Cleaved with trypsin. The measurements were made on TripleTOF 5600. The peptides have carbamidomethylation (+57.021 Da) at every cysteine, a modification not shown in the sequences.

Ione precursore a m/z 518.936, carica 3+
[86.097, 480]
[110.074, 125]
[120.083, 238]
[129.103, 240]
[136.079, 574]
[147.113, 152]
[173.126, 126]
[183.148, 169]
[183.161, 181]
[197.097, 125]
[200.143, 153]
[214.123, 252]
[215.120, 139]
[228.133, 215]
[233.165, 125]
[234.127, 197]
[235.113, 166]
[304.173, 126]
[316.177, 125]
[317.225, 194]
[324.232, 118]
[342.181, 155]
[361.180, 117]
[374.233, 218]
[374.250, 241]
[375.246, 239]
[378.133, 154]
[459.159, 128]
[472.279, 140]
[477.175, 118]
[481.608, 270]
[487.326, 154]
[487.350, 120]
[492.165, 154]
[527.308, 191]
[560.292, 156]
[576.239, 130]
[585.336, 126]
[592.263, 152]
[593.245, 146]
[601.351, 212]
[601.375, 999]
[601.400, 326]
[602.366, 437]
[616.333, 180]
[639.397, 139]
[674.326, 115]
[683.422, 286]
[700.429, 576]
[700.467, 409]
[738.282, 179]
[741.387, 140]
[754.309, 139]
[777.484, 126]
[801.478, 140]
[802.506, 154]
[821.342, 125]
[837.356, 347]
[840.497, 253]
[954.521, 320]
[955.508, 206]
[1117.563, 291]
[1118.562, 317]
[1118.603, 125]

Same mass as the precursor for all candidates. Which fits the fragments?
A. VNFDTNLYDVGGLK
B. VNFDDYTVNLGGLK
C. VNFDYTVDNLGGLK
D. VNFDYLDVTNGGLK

The answer is VNFDDYTVNLGGLK, option B.

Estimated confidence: 99%
Assigned peaks: 601.375 -> y6, 700.429 -> y7, 86.097 -> imm L/I, 837.356 -> b7-H2O, 683.422 -> y7-NH3, 214.123 -> b2, 129.103 -> y1-H2O, 120.083 -> imm F, 374.233 -> y4, 228.133 -> int LGG, 378.133 -> int FDD, 487.326 -> y5, 147.113 -> y1, 801.478 -> y8, 754.309 -> b6, 361.180 -> b3